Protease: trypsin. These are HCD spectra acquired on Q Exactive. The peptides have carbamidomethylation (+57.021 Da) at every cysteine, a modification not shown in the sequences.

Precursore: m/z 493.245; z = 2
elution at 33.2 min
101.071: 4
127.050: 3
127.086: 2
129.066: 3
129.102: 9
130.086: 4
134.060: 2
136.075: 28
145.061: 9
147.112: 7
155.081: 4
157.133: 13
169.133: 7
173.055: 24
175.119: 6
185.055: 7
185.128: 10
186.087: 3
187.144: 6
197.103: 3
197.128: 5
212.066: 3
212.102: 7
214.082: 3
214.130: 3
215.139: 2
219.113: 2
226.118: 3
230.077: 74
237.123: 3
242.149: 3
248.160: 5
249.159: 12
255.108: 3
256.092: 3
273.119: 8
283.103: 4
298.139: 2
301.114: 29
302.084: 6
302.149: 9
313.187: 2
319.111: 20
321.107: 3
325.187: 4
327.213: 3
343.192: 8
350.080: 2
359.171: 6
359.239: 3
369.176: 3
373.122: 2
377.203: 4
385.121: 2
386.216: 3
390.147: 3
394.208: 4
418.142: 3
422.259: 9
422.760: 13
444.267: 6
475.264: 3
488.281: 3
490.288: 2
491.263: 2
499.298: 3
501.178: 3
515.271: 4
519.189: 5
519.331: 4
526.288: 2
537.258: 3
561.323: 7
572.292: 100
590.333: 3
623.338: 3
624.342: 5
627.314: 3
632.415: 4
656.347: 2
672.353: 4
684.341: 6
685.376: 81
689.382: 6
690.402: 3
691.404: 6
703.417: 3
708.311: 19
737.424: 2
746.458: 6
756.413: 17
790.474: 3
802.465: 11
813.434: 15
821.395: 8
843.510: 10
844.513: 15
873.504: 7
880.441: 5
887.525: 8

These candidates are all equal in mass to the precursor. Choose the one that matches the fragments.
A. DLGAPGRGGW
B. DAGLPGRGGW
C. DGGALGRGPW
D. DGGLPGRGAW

Choice C, DGGALGRGPW.

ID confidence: secure
Assignments:
- int. GA-CO, 101.071
- int. GP-CO, 127.086
- int. GA, 129.066
- a(2), 145.061
- int. GP, 155.081
- int. AL-CO, 157.133
- b(2), 173.055
- int. AL, 185.128
- int. GGA, 186.087
- b(3)-H2O, 212.066
- int. GR, 214.130
- b(3), 230.077
- int. GAL, 242.149
- a(4), 273.119
- b(4)-H2O, 283.103
- b(4), 301.114
- y(2), 302.149
- int. LGR, 327.213
- y(6)++, 343.192
- y(3), 359.171
- y(4), 515.271
- y(5), 572.292
- b(7), 627.314
- a(8), 656.347
- b(8), 684.341
- y(6), 685.376
- y(7), 756.413
- y(8), 813.434